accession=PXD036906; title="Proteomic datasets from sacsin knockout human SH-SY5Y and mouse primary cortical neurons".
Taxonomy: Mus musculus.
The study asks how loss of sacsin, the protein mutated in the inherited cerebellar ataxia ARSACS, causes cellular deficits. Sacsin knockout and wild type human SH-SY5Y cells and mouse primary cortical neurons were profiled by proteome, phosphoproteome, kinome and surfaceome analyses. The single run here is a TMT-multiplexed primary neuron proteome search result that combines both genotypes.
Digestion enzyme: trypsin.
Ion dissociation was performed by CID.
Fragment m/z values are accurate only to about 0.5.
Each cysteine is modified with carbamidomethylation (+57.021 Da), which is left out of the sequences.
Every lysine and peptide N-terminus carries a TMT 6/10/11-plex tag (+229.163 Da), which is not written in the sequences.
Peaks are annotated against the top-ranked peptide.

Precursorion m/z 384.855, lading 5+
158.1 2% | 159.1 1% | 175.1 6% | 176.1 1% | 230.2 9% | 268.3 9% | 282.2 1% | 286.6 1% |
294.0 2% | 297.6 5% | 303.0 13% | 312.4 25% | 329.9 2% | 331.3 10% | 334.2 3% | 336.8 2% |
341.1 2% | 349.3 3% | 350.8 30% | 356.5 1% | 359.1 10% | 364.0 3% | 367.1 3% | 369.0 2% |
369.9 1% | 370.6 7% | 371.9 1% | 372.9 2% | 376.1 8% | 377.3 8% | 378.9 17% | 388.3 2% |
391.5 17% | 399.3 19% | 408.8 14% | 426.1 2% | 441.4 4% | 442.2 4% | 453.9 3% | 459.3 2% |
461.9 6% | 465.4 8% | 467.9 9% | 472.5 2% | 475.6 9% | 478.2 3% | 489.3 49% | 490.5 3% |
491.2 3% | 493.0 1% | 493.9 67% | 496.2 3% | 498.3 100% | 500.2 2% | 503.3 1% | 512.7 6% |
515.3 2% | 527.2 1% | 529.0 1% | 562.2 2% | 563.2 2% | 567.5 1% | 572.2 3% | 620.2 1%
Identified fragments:
408.8	y5++
465.4	y6++ +L
493.9	y7++ +G
350.8	b2++ +KL
399.3	b3++ +P
467.9	b4++ +H
331.3	b5+++ +G
Potential peptides: {"KLPHGLGNLRK": "99%"}
Modifications: only the fixed ones
Molecular formula: C79[13C]12H157N22[15N]3O19
Calculated monoisotopic mass: 1919.2401 Da
Bonds covered: 5 of 10
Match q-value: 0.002
Species: Mus musculus
Neutral mass: 1919.239 Da
Order taken from the database: K1-L2, G7-K11